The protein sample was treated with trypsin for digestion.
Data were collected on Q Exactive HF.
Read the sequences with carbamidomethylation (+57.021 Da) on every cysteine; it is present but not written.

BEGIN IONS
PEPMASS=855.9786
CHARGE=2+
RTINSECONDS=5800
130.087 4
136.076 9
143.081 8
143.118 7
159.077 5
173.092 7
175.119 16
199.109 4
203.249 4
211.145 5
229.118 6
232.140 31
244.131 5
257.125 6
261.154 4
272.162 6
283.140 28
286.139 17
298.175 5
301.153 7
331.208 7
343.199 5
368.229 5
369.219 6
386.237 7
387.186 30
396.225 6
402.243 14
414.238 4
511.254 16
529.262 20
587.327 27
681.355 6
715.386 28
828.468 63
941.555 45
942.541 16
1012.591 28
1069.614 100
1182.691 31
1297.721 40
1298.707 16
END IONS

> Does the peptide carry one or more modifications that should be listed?
The answer is no.

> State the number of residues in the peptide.
Peptide length = 18 residues.

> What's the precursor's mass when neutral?
Using (m/z − 1.00728) × 2, the mass is 1709.943 Da.

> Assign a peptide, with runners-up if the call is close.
{"AATGLDLGAIIQGQAVGR": "99%"}

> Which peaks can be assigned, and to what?
143.081  b2
159.077  internal TG
173.092  internal AT
175.119  y1
229.118  internal LD
232.140  y2
244.131  b3
257.125  internal GQA
272.162  internal TGL
283.140  b4-18
286.139  internal GLD
301.153  b4
331.208  y3
343.199  internal ATGL
387.186  internal TGLD
396.225  b5-18
402.243  y4
414.238  b5
511.254  b6-18
529.262  b6
587.327  y6
681.355  b8-18
715.386  y7
828.468  y8
941.555  y9
1012.591  y10
1069.614  y11
1182.691  y12
1297.721  y13

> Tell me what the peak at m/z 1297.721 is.
What appears at m/z 1297.721 is y13, namely the last 13 residues (DLGAIIQGQAVGR), charge 1+.